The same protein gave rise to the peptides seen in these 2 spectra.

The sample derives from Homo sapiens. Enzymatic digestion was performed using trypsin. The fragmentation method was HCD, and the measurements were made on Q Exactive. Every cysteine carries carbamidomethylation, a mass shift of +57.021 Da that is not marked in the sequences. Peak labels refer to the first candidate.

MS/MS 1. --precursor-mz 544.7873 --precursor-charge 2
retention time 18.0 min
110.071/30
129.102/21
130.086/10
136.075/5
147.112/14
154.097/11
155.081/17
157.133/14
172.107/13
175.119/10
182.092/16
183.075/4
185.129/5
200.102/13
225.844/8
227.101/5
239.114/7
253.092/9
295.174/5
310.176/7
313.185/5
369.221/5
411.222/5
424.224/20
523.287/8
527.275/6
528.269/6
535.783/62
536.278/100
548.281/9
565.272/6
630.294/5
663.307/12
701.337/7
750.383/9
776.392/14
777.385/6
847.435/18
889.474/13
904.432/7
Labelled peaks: 536.278 is precursor-NH3++, 535.783 is precursor-H2O++, 110.071 is Imm-H, 129.102 is y1-H2O, 182.092 is b2-H2O, 147.112 is y1, 776.392 is y6, 157.133 is internal AI-CO, 172.107 is a2, 200.102 is b2, 889.474 is y7, 663.307 is y5, 130.086 is y1-NH3, 253.092 is internal DH, 548.281 is y4, 523.287 is b5-H2O, 310.176 is y2, 239.114 is internal HT, 411.222 is y3, 185.129 is internal AI, 136.075 is Imm-Y, 313.185 is b3, 295.174 is b3-H2O, 183.075 is b2-NH3
Top candidate: QAILDHTYK (99%)

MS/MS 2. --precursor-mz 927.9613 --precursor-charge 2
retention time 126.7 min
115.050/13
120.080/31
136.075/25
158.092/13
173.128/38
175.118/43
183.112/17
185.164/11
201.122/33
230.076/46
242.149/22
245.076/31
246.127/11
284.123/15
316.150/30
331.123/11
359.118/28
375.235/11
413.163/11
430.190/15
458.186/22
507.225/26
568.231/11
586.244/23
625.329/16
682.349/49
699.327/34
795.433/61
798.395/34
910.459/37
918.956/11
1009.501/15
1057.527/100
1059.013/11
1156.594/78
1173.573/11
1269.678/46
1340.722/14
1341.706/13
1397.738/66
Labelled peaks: 1057.527 is y9, 1156.594 is y10, 1397.738 is y13, 795.433 is y7, 682.349 is y6, 230.076 is b3, 1269.678 is y11, 175.118 is y1, 173.128 is internal TV-CO, 910.459 is y8, 699.327 is b8, 798.395 is b9, 201.122 is internal TV, 120.080 is Imm-F, 245.076 is internal DE, 359.118 is b4, 136.075 is Imm-Y, 586.244 is b7, 458.186 is b5, 242.149 is internal GAL, 183.112 is internal TV-H2O, 625.329 is y5, 430.190 is a5, 1340.722 is y12, 158.092 is y1-NH3, 115.050 is b2, 918.956 is precursor-H2O++, 568.231 is b7-H2O, 1173.573 is b12, 331.123 is a4, 375.235 is y3
Top candidate: GGDEVGALVFDIGSYTVR (99%)

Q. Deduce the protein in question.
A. Actin-like protein 6A (ACTL6A, O96019).

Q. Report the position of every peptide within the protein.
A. GGDEVGALVFDIGSYTVR (7-24), QAILDHTYK (100-108).

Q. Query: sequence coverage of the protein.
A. The peptides include 27 of the 429 residues of the protein (6%).